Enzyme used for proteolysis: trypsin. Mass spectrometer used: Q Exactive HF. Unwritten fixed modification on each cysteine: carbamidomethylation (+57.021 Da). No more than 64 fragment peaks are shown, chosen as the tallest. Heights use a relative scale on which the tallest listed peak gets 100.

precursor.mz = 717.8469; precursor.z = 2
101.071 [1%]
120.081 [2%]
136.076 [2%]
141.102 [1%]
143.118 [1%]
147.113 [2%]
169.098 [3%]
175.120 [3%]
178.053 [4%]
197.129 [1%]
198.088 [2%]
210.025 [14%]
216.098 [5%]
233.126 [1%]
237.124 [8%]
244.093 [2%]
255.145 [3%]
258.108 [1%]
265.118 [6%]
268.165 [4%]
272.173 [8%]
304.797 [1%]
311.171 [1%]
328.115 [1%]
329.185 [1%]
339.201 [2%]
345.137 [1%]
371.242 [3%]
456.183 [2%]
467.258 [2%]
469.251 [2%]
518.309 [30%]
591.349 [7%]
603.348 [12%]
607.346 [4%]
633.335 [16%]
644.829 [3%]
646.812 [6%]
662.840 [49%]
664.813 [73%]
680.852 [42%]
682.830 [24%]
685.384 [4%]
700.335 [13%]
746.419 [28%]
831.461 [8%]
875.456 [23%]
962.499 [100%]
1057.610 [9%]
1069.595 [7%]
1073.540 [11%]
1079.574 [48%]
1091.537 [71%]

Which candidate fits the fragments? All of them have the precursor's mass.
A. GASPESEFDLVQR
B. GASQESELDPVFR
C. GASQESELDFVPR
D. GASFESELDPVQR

Candidate C: GASQESELDFVPR.

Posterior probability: 0.99
Assigned peaks: a2 101.071, F immonium 120.081, y1 175.120, int(VP) 197.129, b3-H2O 198.088, b3 216.098, y2-NH3 255.145, int(QE) 258.108, y2 272.173, y3 371.242, y4 518.309, y5 633.335, y6 746.419, y7 875.456, y8 962.499, y9-H2O 1073.540, y9 1091.537